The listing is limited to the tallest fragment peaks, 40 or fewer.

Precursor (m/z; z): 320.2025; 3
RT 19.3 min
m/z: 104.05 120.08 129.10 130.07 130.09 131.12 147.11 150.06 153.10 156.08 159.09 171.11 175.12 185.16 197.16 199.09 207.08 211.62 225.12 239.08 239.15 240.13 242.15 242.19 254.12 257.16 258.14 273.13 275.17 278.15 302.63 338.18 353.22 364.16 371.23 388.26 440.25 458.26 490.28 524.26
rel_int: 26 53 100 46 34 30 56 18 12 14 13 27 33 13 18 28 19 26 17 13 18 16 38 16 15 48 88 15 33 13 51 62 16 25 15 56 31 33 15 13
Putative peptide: KLESIIQK (confidence 99%)
Elemental formula: C43H79N11O13 | Precursor mass error: -0.2 ppm | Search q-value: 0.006 | Neutral mass: 957.586 Da | Order not shown by the fragments: K1-L2
Fragment annotation: y1-H2O at 129.10 | y1-NH3 at 130.09 | y1 at 147.11 | b2 at 242.19 | y2-H2O at 257.16 | y2-NH3 at 258.14 | y2 at 275.17 | b3-H2O at 353.22 | b3 at 371.23 | y3 at 388.26 | b4-H2O at 440.25 | b4 at 458.26

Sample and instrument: Digest: trypsin. For these measurements the instrument was Q Exactive HF and fragmentation was done by HCD.